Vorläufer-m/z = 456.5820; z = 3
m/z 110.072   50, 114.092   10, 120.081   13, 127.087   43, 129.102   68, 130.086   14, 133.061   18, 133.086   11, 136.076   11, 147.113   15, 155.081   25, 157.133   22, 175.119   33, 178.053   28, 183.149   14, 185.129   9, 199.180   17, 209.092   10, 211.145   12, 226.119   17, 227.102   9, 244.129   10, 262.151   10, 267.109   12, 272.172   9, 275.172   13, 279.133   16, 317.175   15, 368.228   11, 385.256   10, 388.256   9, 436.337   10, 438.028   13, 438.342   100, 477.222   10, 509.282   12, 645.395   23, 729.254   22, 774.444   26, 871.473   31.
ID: GPVDKPEWALGAK - 90%
PTMs: none | Molecular formula: C63H98N16O18 | Theoretical neutral mass: 1366.7245 Da | Share of listed intensity explained: 27% | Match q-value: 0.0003 | Source protein: Troponin I (IscW_ISCW023443, B7QKT0) | Location: 175-187 | Taxon: Ixodes scapularis | Neutral mass: 1366.724 Da | Order taken from the database: G1-P2, V3-K5, P6-A9, G11-A12
Fragment matches:
a2	127.09
y1-H2O	129.10
y1-NH3	130.09
y1	147.11
b2	155.08
y3	275.17
y4	388.26
y8	871.47

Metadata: The analysed material came from Ixodes scapularis. Conditions of this sample: material: salivary gland extracellular vesicles; time: partially fed adult female, 24 hours ex vivo culture; medium: L15C300 vesicle-free medium; extract: sucrose gradient vesicle fraction. The peptides result from digestion with trypsin. Measured on Q Exactive HF.